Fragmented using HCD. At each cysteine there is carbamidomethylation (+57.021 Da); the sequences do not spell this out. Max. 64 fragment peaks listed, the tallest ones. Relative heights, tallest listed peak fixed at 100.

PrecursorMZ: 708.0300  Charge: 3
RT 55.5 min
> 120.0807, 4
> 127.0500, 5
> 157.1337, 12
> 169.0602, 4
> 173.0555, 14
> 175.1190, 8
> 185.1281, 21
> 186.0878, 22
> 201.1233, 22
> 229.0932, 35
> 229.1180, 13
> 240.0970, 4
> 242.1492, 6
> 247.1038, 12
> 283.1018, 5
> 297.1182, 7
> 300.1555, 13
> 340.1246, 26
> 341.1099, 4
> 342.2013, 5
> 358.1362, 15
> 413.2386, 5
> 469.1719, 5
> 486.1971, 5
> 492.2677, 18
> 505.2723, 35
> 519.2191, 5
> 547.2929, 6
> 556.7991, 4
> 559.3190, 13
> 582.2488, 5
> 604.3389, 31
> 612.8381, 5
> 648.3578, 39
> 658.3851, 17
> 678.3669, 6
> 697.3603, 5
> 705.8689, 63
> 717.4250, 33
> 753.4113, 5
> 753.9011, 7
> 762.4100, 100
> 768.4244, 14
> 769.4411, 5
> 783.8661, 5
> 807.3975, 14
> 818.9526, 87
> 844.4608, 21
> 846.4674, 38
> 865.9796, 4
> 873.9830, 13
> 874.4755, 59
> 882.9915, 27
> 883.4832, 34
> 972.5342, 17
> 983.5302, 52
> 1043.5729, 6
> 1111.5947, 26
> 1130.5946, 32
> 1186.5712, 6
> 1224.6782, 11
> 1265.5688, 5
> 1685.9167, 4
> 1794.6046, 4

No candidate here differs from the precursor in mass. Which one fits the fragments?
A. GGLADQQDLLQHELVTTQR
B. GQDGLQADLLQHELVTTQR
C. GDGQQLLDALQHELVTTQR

Candidate C: GDGQQLLDALQHELVTTQR.

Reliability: very likely, 90%
Assignments: {"AL-CO internal": 157.1337, "b2": 173.0555, "y1": 175.1190, "AL internal": 185.1281, "GQ internal": 186.0878, "VT internal": 201.1233, "LD internal": 229.1180, "QL internal": 242.1492, "LDA internal": 300.1555, "b4-H2O": 340.1246, "b4-NH3": 341.1099, "LLD internal": 342.2013, "b4": 358.1362, "LLDA internal": 413.2386, "b5-NH3": 469.1719, "b5": 486.1971, "y8++": 492.2677, "y4": 505.2723, "y9-H2O++": 547.2929, "b6-NH3": 582.2488, "y5": 604.3389, "y10++": 612.8381, "y11++": 648.3578, "y12-NH3++": 697.3603, "y12++": 705.8689, "y6": 717.4250, "y13-H2O++": 753.4113, "y13-NH3++": 753.9011, "y13++": 762.4100, "y14++": 818.9526, "y7": 846.4674, "y15-H2O++": 873.9830, "y15-NH3++": 874.4755, "y15++": 882.9915, "y8": 983.5302, "y9": 1111.5947, "y10": 1224.6782}